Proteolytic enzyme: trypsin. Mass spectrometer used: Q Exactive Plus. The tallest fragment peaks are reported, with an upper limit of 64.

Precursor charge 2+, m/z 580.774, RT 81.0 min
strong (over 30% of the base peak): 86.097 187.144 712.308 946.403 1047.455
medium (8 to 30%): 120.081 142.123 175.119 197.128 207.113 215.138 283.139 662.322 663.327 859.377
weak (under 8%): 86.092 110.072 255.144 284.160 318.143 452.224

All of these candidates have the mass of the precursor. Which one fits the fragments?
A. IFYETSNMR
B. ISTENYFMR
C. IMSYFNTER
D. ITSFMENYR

Option D.

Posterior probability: 99%
Ion assignments: 86.097 -> immonium L/I; 120.081 -> immonium F; 175.119 -> y1; 187.144 -> a2; 197.128 -> b2-18; 215.138 -> b2; 284.160 -> b3-18; 452.224 -> y3; 712.308 -> y5; 859.377 -> y6; 946.403 -> y7; 1047.455 -> y8